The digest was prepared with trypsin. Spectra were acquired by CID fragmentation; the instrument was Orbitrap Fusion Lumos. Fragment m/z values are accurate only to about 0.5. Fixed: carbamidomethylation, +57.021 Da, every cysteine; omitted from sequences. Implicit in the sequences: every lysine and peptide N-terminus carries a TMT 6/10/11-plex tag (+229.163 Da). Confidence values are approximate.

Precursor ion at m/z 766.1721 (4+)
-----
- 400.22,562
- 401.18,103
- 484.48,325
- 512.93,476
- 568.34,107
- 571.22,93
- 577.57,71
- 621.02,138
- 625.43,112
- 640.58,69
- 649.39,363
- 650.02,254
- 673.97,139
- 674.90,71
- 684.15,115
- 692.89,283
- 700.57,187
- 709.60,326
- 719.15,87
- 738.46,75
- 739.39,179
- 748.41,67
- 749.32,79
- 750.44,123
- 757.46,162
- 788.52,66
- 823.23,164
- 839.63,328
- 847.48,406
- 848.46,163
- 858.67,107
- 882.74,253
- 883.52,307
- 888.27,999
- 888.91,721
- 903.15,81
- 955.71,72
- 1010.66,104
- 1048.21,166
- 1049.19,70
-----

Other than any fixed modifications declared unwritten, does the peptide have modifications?
No, there is none to report.

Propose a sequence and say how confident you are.
DELLFPSWEALFSGSEGPLKPGAR, 0.99

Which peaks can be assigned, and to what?
y4 at 400.22; y5 at 757.46; y7(2+) at 484.48; y8(2+) at 512.93; y9(2+) at 577.57; y10(2+) at 621.02; y11(2+) at 649.39; y12(2+) at 692.89; y14(2+) at 823.23; y15(2+) at 858.67; b5 at 847.48; b9(2+) at 673.97; b10(2+) at 709.60; b12(2+) at 839.63; b17(2+) at 1048.21; b16-H2O(2+) at 1010.66; y5-H2O or y19(3+) at 739.39; y4 M+1 at 401.18; b5 M+1 at 848.46

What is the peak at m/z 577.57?
The m/z 577.57 peak is y9(2+), meaning the last 9 residues (EGPLKPGAR), charge 2+.

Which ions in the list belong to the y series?
y4, y5, y7, y8, y9, y10, y11, y12, y14 and y15.

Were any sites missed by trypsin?
Count: 0.